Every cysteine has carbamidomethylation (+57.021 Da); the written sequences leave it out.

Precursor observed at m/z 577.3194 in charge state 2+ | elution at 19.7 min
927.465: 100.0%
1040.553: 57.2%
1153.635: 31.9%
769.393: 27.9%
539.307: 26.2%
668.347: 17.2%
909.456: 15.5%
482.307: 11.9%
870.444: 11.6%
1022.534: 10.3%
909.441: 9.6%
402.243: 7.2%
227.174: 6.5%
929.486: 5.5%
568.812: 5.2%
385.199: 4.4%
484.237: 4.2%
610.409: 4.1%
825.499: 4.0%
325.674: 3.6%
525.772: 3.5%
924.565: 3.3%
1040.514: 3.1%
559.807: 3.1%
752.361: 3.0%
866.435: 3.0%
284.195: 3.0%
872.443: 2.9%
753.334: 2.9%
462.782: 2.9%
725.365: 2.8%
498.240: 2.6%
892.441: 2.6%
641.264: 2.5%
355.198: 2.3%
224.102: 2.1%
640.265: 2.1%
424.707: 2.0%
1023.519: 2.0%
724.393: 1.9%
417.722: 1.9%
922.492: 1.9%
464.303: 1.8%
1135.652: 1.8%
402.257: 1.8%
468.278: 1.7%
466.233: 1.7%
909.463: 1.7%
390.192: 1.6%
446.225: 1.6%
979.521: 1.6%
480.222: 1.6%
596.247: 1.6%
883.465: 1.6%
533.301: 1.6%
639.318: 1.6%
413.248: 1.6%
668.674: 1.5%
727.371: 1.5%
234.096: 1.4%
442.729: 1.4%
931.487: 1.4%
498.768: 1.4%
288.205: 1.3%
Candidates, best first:
1. ILGTTEHNIR - 0.99
Mods: none; Error: -0.8 ppm; Matched intensity: 75%; Bonds covered: 9 of 9; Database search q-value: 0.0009; Neutral mass: 1152.624 Da; Order not shown by the fragments: none
Fragment annotation:
- y2, 288.205
- y3, 402.243
- y4, 539.307
- y5, 668.347
- y6, 769.393
- y6 2+, 385.199
- y7, 870.444
- y8, 927.465
- y9, 1040.553
- b2, 227.174
- b3, 284.195
- b8, 866.435
- b9, 979.521
- y5-H2O 2+, 325.674
- y6-NH3, 752.361
- y8-H2O, 909.456
- y9-H2O, 1022.534
- y9-NH3, 1023.519
- b5-H2O, 468.278
- precursor-NH3 2+, 568.812
- precursor, 1153.635

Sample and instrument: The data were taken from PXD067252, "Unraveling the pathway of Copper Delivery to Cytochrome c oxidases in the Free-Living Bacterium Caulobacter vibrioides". Organism(s): Caulobacter vibrioides NA1000. Conditions of this sample: strain: NA1000; material: whole cells. Digestion protease: trypsin. The experiment used timsTOF Pro as its mass spectrometer.